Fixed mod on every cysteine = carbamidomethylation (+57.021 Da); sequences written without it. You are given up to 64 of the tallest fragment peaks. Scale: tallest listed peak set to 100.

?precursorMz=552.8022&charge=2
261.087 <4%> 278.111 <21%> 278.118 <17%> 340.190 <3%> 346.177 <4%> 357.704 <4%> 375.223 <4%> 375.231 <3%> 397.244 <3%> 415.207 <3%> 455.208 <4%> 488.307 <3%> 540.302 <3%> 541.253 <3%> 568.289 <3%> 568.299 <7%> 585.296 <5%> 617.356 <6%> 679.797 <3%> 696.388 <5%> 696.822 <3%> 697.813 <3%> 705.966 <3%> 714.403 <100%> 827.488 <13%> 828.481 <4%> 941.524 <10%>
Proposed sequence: YNIPELDIK - 0.99
Elemental formula: C51H81N11O16
Calculated mass: 1103.5863 Da
Mass error: +3.2 ppm
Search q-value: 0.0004
From protein: Internal (Core) protein (A0A6M4B765)
Location: 498-506
Neutral mass: 1103.590 Da
Termini: one end was not made by the enzyme
Stretches of unproven order: D7-K9
Interpreted peaks:
y3+: 375.223
y4+: 488.307
y5+: 617.356
y6+: 714.403
y6++: 357.704
y7+: 827.488
y8+: 941.524
b2+: 278.111
y6-H2O+: 696.388
b2-NH3+: 261.087
internal PELDI: 568.299

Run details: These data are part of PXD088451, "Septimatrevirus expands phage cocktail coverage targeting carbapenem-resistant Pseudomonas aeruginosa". Digested with trypsin. Spectra were acquired on timsTOF HT.